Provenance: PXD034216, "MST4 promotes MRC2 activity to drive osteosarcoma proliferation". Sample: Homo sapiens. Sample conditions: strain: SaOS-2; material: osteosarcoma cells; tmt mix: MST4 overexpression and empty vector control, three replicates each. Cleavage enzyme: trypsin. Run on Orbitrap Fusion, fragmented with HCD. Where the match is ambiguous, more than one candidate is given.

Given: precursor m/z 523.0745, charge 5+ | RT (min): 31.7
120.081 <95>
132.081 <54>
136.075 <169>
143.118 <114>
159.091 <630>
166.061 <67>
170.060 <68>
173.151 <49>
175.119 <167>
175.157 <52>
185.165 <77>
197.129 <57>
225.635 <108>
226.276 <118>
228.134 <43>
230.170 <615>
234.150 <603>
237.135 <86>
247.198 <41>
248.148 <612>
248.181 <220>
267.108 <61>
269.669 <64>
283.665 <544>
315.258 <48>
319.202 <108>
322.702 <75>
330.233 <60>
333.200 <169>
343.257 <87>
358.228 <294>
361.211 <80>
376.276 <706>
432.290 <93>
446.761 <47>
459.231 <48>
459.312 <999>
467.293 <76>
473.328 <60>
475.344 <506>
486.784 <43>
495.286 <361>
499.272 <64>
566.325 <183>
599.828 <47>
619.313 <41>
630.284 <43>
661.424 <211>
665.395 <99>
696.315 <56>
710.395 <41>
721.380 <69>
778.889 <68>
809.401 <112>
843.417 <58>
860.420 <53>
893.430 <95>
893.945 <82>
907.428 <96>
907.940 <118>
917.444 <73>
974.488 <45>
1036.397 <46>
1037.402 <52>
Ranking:
  (+229.16)-QHAVINYDQDRDEHWVK(+229.16), probability 0.99
Chemical formula: C110[13C]8H177N31[15N]2O34; Intensity explained: 57%; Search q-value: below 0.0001; Precursor neutral mass: 2610.336 Da; Order not shown by the fragments: Q9-D10, R11-E13
Marked peaks:
mz,ion
136.08,imm(Y)
159.09,imm(W)
228.13,int. IN
230.17,tag ion
248.15,b2^2
267.11,int. EH
283.67,b3^2
322.70,y3-NH3^2
330.23,a1
333.20,b4^2
358.23,b1
376.28,y1
446.76,b6^2
467.29,a2
475.34,y2
495.29,b2
566.33,b3
599.83,y7^2
661.42,y3
665.40,b4
721.38,y9^2
778.89,y10^2
860.42,y11^2
907.43,b13^2
917.44,y12^2